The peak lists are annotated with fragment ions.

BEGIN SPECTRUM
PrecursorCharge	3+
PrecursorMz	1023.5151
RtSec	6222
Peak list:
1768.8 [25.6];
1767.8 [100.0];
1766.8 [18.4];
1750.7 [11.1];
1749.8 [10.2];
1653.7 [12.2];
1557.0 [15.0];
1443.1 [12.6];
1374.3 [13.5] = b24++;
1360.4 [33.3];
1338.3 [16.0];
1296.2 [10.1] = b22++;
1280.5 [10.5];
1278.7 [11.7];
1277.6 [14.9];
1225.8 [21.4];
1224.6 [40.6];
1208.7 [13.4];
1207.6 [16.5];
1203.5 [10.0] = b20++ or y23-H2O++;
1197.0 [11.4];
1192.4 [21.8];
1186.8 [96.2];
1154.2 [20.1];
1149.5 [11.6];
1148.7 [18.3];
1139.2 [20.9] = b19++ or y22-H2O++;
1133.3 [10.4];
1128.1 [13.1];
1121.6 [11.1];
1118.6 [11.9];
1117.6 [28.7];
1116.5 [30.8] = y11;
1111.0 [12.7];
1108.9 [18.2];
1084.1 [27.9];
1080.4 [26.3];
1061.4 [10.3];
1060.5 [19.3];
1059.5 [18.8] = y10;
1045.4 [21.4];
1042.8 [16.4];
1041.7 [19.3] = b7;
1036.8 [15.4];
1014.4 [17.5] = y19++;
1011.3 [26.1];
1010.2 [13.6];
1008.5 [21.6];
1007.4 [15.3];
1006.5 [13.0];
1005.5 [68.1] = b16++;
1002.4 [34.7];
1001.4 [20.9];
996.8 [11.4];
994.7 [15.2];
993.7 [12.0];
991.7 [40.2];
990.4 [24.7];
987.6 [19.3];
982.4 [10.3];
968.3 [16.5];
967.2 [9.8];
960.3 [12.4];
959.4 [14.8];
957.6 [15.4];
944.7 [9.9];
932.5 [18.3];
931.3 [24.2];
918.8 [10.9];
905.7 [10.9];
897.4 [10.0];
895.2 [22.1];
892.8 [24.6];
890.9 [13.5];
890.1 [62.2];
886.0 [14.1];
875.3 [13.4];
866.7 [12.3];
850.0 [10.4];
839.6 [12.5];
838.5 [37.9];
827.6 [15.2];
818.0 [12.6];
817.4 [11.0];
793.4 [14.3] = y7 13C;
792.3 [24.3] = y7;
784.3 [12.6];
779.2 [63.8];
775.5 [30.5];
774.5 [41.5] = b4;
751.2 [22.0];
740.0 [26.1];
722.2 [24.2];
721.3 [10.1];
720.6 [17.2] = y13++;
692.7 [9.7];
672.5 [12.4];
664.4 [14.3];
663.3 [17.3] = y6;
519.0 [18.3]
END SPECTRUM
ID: [TMTpro]-LQVEPAVDTSGVQ[Deamidated]C[Carbamidomethyl]YGPGIEGQGVFR
Assignment confidence: low, 55%
Alternatives: [TMTpro]-LQ[Deamidated]VEPAVDTSGVQC[Carbamidomethyl]YGPGIEGQGVFR (very low, 10%)
The doubt is over which residue is modified.

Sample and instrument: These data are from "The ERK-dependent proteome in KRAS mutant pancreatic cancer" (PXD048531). The sample was taken from Homo sapiens. Recorded for this sample: material: cultured cells; health: pancreatic ductal adenocarcinoma (KRAS mutant); extract: total peptides (global proteome); multiplexed conditions: SCH772984 1 uM vs vehicle (DMSO), 1 h and 24 h; fraction: 15. enzyme=trypsin. How were the spectra acquired? On Orbitrap Fusion Lumos, using CID. MS2 resolution: low (0.5 m/z tolerance).